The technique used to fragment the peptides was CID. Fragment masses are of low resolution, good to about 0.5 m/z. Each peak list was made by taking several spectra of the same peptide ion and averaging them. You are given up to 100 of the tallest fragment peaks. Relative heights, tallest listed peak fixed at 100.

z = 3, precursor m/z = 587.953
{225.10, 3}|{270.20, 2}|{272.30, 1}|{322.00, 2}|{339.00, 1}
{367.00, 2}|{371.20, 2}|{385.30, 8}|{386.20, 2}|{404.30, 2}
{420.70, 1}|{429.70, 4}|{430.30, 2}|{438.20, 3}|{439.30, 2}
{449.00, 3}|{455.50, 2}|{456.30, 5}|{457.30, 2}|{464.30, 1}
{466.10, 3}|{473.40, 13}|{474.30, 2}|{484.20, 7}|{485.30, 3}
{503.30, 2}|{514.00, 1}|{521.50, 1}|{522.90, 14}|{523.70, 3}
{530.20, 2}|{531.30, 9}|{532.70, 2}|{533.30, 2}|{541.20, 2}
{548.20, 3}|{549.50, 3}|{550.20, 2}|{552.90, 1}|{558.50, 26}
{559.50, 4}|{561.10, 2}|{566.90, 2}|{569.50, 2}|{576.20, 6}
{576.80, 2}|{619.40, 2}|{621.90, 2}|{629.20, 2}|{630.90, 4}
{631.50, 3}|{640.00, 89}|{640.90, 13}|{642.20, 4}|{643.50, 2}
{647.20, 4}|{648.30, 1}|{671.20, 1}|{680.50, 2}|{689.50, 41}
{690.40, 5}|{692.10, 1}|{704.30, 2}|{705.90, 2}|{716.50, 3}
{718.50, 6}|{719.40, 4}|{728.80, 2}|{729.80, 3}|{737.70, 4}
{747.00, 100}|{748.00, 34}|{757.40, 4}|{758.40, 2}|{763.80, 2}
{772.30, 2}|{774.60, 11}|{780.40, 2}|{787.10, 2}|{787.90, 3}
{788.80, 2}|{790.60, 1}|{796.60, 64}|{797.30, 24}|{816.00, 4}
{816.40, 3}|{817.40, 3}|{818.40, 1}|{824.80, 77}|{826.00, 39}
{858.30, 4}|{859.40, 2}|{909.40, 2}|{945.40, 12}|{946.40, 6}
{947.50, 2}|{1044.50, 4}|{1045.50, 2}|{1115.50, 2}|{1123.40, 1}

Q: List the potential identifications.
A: {"LGVDVYAVSTDTHFTH": "99%"}

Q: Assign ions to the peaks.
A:
  747.00 y13 2+
  640.00 y11 2+
  824.80 y15 2+
  796.60 y14 2+
  689.50 y12 2+
  558.50 y10 2+
  522.90 y9 2+
  473.40 y8 2+
  945.40 y8
  531.30 y14 3+
  385.30 b4
  484.20 b5
  946.40 y8 iso1
  718.50 b7
  757.40 y6
  858.30 y7
  1044.50 y9
  817.40 b8
  485.30 b5 iso1
  541.20 y4
  758.40 y6 iso1
  859.40 y7 iso1
  404.30 y3
  1045.50 y9 iso1
  270.20 b3
  386.20 b4 iso1
  818.40 b8 iso1

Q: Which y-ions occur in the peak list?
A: y3, y4, y6, y7, y8, y9, y10, y11, y12, y13, y14 and y15.

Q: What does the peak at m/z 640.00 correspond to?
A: m/z 640.00 is assigned as y11 2+, that is, the last 11 residues (YAVSTDTHFTH), charge 2+.

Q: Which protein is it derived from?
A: Alkyl hydroperoxide reductase C (ahpC, P0AE08), residues 64 to 79.

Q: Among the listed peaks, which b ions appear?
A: b3, b4, b5, b7 and b8.